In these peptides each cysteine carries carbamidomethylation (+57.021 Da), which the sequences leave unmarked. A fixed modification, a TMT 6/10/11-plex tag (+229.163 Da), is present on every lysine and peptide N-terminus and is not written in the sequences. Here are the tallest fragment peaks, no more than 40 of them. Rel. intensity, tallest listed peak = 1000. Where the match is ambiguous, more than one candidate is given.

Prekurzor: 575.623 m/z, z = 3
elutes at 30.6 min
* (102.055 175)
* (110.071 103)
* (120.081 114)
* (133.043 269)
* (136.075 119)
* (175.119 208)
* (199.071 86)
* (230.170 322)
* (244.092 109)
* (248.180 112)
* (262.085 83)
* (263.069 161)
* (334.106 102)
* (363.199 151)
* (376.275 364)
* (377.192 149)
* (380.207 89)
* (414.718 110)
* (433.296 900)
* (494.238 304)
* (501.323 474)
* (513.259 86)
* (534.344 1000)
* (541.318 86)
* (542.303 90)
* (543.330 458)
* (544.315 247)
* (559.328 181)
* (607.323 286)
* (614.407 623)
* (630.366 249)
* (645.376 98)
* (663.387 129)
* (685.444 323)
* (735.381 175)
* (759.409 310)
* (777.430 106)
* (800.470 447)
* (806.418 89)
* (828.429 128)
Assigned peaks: y1 at 175.12 | y3 at 363.20 | y4 at 494.24 | y5 at 607.32 | y6 at 735.38 | y7 at 806.42 | b3 at 559.33 | b4 at 630.37 | b5 at 759.41 | b3-H2O at 541.32 | E immonium at 102.06 | C(cam) immonium at 133.04 | cleaved tag at 230.17
Peptide: ELSAECAQLMTSR, probability 99%
Modified residues: only the fixed ones
Elemental formula: C67[13C]4H122N19[15N]O25S2
Calculated mass: 1723.8436 Da
Matched intensity: 29%
Backbone bonds with an ion: 9 of 12
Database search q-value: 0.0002
Protein: Sulfotransferase (DQK91_10535, A0A6P1ZGW5)
Position in protein: 60-72
Precursor neutral mass: 1723.847 Da

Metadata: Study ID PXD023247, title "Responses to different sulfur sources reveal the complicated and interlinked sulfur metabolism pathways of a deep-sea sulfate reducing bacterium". Organism: Oceanidesulfovibrio marinus. Experimental condition: run type: fraction series; strain: CS1; material: cells. Protease: trypsin. Instrument: Q Exactive Plus (fragmentation by HCD).